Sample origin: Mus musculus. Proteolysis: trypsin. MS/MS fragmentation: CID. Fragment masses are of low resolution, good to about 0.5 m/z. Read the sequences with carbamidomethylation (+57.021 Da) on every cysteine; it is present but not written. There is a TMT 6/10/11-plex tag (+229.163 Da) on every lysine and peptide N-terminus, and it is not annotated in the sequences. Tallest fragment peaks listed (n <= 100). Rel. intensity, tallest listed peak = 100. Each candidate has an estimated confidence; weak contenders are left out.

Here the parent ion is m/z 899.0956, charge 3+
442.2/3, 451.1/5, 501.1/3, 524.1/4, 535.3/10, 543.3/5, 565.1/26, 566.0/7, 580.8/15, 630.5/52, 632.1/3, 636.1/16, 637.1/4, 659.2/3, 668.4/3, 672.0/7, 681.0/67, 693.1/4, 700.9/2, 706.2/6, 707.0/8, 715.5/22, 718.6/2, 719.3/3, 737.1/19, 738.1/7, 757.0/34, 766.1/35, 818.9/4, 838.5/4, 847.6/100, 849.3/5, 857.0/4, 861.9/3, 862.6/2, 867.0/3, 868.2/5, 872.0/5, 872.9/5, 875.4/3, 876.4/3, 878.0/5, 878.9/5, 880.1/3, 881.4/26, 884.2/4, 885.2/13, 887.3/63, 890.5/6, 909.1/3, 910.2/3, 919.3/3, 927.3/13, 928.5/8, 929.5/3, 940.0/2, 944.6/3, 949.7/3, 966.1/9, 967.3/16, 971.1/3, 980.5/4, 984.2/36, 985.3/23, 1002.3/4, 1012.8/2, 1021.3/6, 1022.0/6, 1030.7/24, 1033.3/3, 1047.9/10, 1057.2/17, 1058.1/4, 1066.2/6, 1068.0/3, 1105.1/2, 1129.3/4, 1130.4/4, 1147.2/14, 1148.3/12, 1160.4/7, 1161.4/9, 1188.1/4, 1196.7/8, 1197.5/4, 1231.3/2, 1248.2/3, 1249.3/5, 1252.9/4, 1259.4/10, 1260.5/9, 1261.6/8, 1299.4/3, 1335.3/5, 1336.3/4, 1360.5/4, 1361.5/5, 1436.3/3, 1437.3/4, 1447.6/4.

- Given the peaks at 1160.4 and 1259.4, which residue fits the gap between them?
  It works out to 99.0, which fits valine (V) (residue mass 99.1).

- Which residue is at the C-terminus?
  Residue: arginine (R).

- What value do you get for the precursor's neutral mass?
  Neutral mass = 3 × (m/z − 1.00728) = 2694.265 Da.

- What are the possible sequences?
  LVTSPCCIVTSTYGW(kyn)TANM(ox)ER
Confidence: 0.90

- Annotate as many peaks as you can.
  {"451.1": "y_3", "565.1": "y_4", "636.1": "y_5", "737.1": "y_6", "927.3": "y_7", "984.2": "y_8", "1147.2": "y_9", "1248.2": "y_10", "1335.3": "y_11", "1033.3": "y_17^2", "442.2": "b_2", "543.3": "b_3", "887.3": "b_6", "1160.4": "b_8", "580.8": "b_8^2", "1259.4": "b_9", "1360.5": "b_10", "681.0": "b_10^2", "1447.6": "b_11", "885.2": "b_14^2", "1030.7": "b_16^2", "966.1": "y_8-H2O", "967.3": "y_8-NH3", "715.5": "b_11-H2O^2", "766.1": "b_12-H2O^2", "847.6": "b_13-H2O^2", "1057.2": "b_17-H2O^2", "630.5": "b_4 or b_9^2", "566.0": "y_4 isotope", "637.1": "y_5 isotope", "738.1": "y_6 isotope", "928.5": "y_7 isotope", "985.3": "y_8 isotope", "1148.3": "y_9 isotope", "1260.5": "b_9 isotope", "1336.3": "y_11 isotope", "1361.5": "b_10 isotope"}

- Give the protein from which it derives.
  Heat shock protein HSP 90-alpha (Hsp90aa1, P07901), residues 593 to 613.

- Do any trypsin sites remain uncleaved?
  Zero.

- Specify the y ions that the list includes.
  y3, y4, y5, y6, y7, y8, y9, y10, y11 and y17.